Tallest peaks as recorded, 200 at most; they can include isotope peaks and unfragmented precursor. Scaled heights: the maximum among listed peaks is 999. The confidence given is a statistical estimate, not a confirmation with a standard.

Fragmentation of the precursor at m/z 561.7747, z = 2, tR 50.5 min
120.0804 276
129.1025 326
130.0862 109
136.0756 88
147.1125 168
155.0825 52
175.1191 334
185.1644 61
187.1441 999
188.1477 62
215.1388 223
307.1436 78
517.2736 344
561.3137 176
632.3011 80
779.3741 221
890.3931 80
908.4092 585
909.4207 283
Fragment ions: 120.0804 (imm F) | 175.1191 (y1) | 187.1441 (a2) | 188.1477 (a2 iso1) | 215.1388 (b2) | 517.2736 (y4) | 632.3011 (y5) | 779.3741 (y6) | 890.3931 (y7-H2O) | 908.4092 (y7) | 909.4207 (y7 iso1)
Sequence: TIEFDQVDR
Estimated confidence: almost certain
Alternatives: none
Modified residues: none | Precursor mass error: -0.4 ppm | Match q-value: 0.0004 | Protein's organism: Solanum lycopersicum | Measured neutral mass: 1121.535 Da | Residues the ladder does not order: T1-I2, Q6-D8

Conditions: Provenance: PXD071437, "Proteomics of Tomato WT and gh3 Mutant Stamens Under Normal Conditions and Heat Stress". Species of origin: Solanum lycopersicum. Sample details: strain: Micro-Tom; material: stamens from 10 mm floral buds. Enzymatic digestion was performed using trypsin. Recorded on Q Exactive.